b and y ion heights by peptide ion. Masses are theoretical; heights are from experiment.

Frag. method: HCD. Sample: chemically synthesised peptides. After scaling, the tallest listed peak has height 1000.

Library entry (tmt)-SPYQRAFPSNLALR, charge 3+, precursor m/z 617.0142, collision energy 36
(175.119 1000) = y(1)
(288.203 60) = y(2)
(317.202 420) = b(1)
(359.240 60) = y(3)
(385.730 170) = y(7)^2
(414.255 30) = b(2)
(431.243 290) = b(5)^2
(459.264 40) = y(8)^2
(466.761 90) = b(6)^2
(472.324 60) = y(4)
(540.295 180) = b(7)^2
(572.833 40) = y(10)^2
(577.318 430) = b(3)
(586.367 90) = y(5)
(588.822 10) = b(8)^2
(632.338 130) = b(9)^2
(636.862 30) = y(11)^2
(673.399 180) = y(6)
(689.359 800) = b(10)^2
(705.377 140) = b(4)
(718.394 30) = y(12)^2
(745.901 430) = b(11)^2
(766.920 370) = y(13)^2
(770.452 940) = y(7)
(781.420 530) = b(12)^2
(837.962 230) = b(13)^2
(917.520 290) = y(8)
(988.557 330) = y(9)
(1079.583 40) = b(7)
(1377.711 30) = b(10)
(1490.795 20) = b(11)

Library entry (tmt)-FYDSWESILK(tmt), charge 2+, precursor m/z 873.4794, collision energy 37
(376.276 690) = y(1)
(377.239 500) = b(1)
(489.360 530) = y(2)
(540.302 200) = b(2)
(602.444 170) = y(3)
(655.329 1000) = b(3)
(689.476 430) = y(4)
(742.361 320) = b(4)
(818.518 240) = y(5)
(928.440 210) = b(5)
(1004.598 140) = y(6)
(1057.483 380) = b(6)
(1091.630 460) = y(7)
(1144.515 410) = b(7)
(1206.657 130) = y(8)
(1257.599 190) = b(8)
(1369.720 190) = y(9)
(1370.683 210) = b(9)

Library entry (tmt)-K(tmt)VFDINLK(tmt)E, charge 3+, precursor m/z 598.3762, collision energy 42
(294.218 160) = b(1)^2
(343.752 120) = b(2)^2
(417.286 90) = b(3)^2
(474.800 1000) = b(4)^2
(505.318 180) = y(2)
(531.342 90) = b(5)^2
(587.428 70) = b(1)
(588.363 340) = b(6)^2
(618.402 150) = y(3)
(644.905 70) = b(7)^2
(686.497 40) = b(2)
(732.445 160) = y(4)
(833.565 30) = b(3)
(845.529 130) = y(5)
(948.592 140) = b(4)
(960.556 50) = y(6)
(1107.625 50) = y(7)
(1175.719 60) = b(6)
(1206.693 30) = y(8)

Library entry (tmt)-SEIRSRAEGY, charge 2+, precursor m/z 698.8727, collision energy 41
(182.081 280) = y(1)
(239.103 270) = y(2)
(317.202 360) = b(1)
(446.245 1000) = b(2)
(476.254 280) = y(8)^2
(479.785 200) = b(6)^2
(559.329 530) = b(3)
(579.825 270) = b(8)^2
(608.336 640) = b(9)^2
(682.315 480) = y(6)
(715.430 240) = b(4)
(802.462 270) = b(5)

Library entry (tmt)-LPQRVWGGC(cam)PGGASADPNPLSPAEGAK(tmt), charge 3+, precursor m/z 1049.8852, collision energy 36
(343.254 300) = b(1)
(362.737 20) = b(4)^2
(376.276 180) = y(1)
(401.237 90) = y(6)^2
(444.753 50) = y(7)^2
(447.313 70) = y(2)
(504.334 330) = y(3)
(549.821 90) = y(9)^2
(633.377 170) = y(4)
(642.348 50) = b(9)^2
(655.369 20) = y(11)^2
(704.414 120) = y(5)
(719.385 20) = b(11)^2
(724.467 30) = b(4)
(747.896 80) = b(12)^2
(748.401 50) = y(13)^2
(783.414 100) = b(13)^2
(801.467 950) = y(6)
(823.535 20) = b(5)
(826.930 110) = b(14)^2
(827.436 90) = y(15)^2
(862.449 60) = b(15)^2
(884.457 20) = y(17)^2
(888.499 460) = y(7)
(919.962 1000) = b(16)^2
(968.488 40) = b(17)^2
(1001.583 70) = y(8)
(1009.614 50) = b(6)
(1025.510 260) = b(18)^2
(1066.636 20) = b(7)
(1074.036 30) = b(19)^2
(1098.636 360) = y(9)
(1123.657 30) = b(8)
(1130.578 40) = b(20)^2
(1174.094 30) = b(21)^2
(1212.679 40) = y(10)
(1283.688 60) = b(9)
(1309.731 250) = y(11)
(1403.201 30) = y(26)^2
(1424.758 20) = y(12)
(1437.762 10) = b(11)
(1494.784 10) = b(12)
(1495.795 30) = y(13)
(1565.821 20) = b(13)
(1652.853 10) = b(14)
(1653.865 10) = y(15)
(1723.890 20) = b(15)
(1838.917 120) = b(16)

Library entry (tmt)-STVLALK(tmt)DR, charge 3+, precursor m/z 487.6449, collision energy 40
(175.119 1000) = y(1)
(290.146 50) = y(2)
(317.202 140) = b(1)
(380.748 30) = y(4)^2
(416.266 40) = y(5)^2
(418.250 340) = b(2)
(472.808 80) = y(6)^2
(517.318 560) = b(3)
(522.342 60) = y(7)^2
(572.866 90) = y(8)^2
(586.394 130) = b(7)^2
(630.402 450) = b(4)
(643.908 300) = b(8)^2
(647.404 40) = y(3)
(701.440 270) = b(5)
(760.488 60) = y(4)
(814.524 170) = b(6)
(831.525 170) = y(5)
(944.609 130) = y(6)
(1043.677 50) = y(7)

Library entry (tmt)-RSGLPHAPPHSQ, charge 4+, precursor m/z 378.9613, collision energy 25
(147.076 130) = y(1)
(234.108 140) = y(2)
(265.666 20) = b(3)^2
(283.140 220) = y(5)^2
(293.178 700) = b(6)^3
(316.857 300) = b(7)^3
(318.659 50) = y(6)^2
(322.208 360) = b(4)^2
(349.208 210) = b(8)^3
(370.734 720) = b(5)^2
(371.167 110) = y(3)
(381.559 10) = b(9)^3
(427.246 80) = b(10)^3
(439.264 1000) = b(6)^2
(456.256 100) = b(11)^3
(468.220 230) = y(4)
(474.782 570) = b(7)^2
(523.309 70) = b(8)^2
(565.273 660) = y(5)
(571.835 20) = b(9)^2
(636.310 90) = y(6)
(643.409 30) = b(4)
(740.462 20) = b(5)

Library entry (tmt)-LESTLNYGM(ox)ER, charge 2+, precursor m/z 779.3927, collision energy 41
(175.119 1000) = y(1)
(304.162 340) = y(2)
(343.254 630) = b(1)
(472.297 660) = b(2)
(559.329 430) = b(3)
(660.377 830) = b(4)
(773.461 530) = b(5)
(887.504 750) = b(6)
(1050.567 100) = b(7)
(1107.588 120) = b(8)

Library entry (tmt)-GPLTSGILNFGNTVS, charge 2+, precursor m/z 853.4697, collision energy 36
(205.118 20) = y(2)
(287.192 80) = b(1)
(497.328 170) = b(3)
(598.376 240) = b(4)
(685.408 160) = b(5)
(742.430 860) = b(6)
(855.514 1000) = b(7)
(968.598 550) = b(8)
(1082.641 540) = b(9)
(1229.709 110) = b(10)
(1286.731 80) = b(11)
(1400.774 30) = b(12)

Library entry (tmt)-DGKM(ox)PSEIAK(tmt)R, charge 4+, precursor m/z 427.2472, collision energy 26
(175.119 30) = y(1)
(265.660 10) = b(3)^2
(302.211 30) = y(3)^2
(339.178 60) = b(4)^2
(343.880 100) = y(7)^3
(345.197 50) = b(1)
(358.753 60) = y(4)^2
(392.892 60) = y(8)^3
(402.219 30) = b(2)
(423.274 30) = y(5)^2
(454.597 40) = y(10)^3
(466.790 80) = y(6)^2
(495.742 10) = b(7)^2
(511.290 20) = b(10)^3
(515.316 1000) = y(7)^2
(530.314 390) = b(3)
(588.834 40) = y(8)^2

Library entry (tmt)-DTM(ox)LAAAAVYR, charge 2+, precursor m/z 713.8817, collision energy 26
(175.119 615) = y(1)
(338.182 77) = y(2)
(345.197 539) = b(1)
(446.245 154) = b(2)
(579.325 77) = y(5)
(593.280 154) = b(3)
(650.362 154) = y(6)
(706.364 1000) = b(4)
(721.399 308) = y(7)
(777.401 154) = b(5)
(834.483 231) = y(8)
(848.439 77) = b(6)
(919.476 231) = b(7)
(981.519 77) = y(9)
(990.513 308) = b(8)
(1082.566 231) = y(10)
(1089.581 308) = b(9)
(1252.645 231) = b(10)

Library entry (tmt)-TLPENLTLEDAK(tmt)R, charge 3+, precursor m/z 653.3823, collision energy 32
(175.119 205) = y(1)
(266.692 13) = y(2)^2
(302.211 872) = y(3)^2
(331.218 269) = b(1)
(359.724 295) = y(4)^2
(424.245 38) = y(5)^2
(444.302 474) = b(2)
(480.787 51) = y(6)^2
(531.311 51) = y(7)^2
(587.853 64) = y(8)^2
(603.414 90) = y(3)
(644.875 205) = y(9)^2
(670.397 179) = b(4)
(709.396 13) = y(10)^2
(718.441 64) = y(4)
(757.922 1000) = y(11)^2
(784.440 333) = b(5)
(814.464 321) = y(12)^2
(847.484 90) = y(5)
(892.514 372) = b(12)^2
(897.524 103) = b(6)
(960.568 115) = y(6)
(998.572 77) = b(7)
(1061.615 90) = y(7)
(1111.656 38) = b(8)
(1240.699 77) = b(9)
(1288.742 26) = y(9)
(1355.726 218) = b(10)
(1514.838 38) = y(11)

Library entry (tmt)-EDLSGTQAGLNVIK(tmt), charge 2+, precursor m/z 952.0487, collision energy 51
(359.213 250) = b(1)
(376.276 160) = y(1)
(474.240 1000) = b(2)
(489.360 60) = y(2)
(587.324 180) = b(3)
(588.428 10) = y(3)
(674.356 140) = b(4)
(731.377 140) = b(5)
(832.425 60) = b(6)
(960.484 60) = b(7)
(1031.521 20) = b(8)
(1088.542 30) = b(9)